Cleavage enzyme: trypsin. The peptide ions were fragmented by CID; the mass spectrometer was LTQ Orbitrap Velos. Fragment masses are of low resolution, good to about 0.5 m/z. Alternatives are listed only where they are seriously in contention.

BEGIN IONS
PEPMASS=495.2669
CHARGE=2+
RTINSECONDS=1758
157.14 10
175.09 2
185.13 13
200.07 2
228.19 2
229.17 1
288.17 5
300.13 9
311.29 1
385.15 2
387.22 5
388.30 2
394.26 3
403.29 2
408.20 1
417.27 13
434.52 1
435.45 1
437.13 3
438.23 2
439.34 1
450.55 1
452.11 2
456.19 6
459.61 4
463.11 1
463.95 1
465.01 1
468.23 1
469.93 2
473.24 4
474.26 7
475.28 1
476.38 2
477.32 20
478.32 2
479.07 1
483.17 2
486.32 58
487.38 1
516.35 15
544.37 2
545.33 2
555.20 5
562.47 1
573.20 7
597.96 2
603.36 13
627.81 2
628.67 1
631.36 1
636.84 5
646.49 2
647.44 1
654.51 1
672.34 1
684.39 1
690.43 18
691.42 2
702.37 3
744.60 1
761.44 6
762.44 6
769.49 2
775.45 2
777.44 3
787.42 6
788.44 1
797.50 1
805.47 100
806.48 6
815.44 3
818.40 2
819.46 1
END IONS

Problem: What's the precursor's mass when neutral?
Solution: 988.519 Da, from (m/z − 1.00728) × 2.

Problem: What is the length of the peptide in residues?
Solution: It has 9 residues.

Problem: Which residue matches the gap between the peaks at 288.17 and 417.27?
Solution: Delta = 129.10; match: glutamate (E) (residue mass 129.04).

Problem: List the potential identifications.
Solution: AIDSSVELR (99%)

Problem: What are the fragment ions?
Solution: 157.14 is a2 or y1-H2O, 185.13 is b2, 288.17 is y2, 300.13 is b3, 387.22 is b4, 388.30 is b4 isotope, 403.29 is y7 2+, 417.27 is y3, 456.19 is b5-H2O, 474.26 is b5, 475.28 is b5 isotope, 486.32 is p-H2O 2+, 516.35 is y4, 545.33 is a6, 573.20 is b6, 603.36 is y5, 690.43 is y6, 691.42 is y6 isotope, 702.37 is b7, 805.47 is y7, 806.48 is y7 isotope, 815.44 is b8

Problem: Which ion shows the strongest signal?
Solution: m/z 805.47 is identified as y7, representing the last 7 residues (DSSVELR), charge 1+.

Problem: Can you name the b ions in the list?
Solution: b2, b3, b4, b5, b6, b7 and b8.